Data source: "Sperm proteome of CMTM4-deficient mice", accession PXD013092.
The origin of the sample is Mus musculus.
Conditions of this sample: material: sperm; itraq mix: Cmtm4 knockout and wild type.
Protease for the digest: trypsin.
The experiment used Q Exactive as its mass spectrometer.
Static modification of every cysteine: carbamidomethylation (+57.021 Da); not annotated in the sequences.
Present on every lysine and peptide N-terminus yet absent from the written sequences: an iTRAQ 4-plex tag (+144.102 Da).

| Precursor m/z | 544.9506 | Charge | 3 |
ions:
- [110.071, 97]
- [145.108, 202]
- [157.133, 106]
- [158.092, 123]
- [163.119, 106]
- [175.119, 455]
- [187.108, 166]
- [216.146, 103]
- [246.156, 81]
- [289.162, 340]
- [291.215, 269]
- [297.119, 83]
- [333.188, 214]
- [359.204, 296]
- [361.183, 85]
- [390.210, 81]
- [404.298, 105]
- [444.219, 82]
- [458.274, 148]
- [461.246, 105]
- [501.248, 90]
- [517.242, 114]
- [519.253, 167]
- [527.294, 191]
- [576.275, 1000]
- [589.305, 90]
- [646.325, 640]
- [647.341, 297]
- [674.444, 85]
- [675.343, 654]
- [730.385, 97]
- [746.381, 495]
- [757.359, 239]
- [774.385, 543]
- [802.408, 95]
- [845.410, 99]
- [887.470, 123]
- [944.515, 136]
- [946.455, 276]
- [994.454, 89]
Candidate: ASSEGVAIQGQQGTR
Probability correct: 0.99
Close rivals: nothing close
Modified residues: only the fixed ones
Molecular formula: C63[13C]3H113N22[15N]O25
Error: -3.0 ppm
Bonds covered: 12 of 14
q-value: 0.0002
Observed mass: 1631.830 Da
Residues the ladder does not order: G13-T14
Peak labels: 145.108: tag ion | 158.092: y1-NH3 | 175.119: y1 | 216.146: b1 | 333.188: y3 | 390.210: b3 | 444.219: y4-NH3 | 461.246: y4 | 519.253: b4 | 576.275: b5 | 589.305: y5 | 646.325: y6 | 675.343: b6 | 746.381: b7 | 757.359: y7-NH3 | 774.385: y7 | 887.470: y8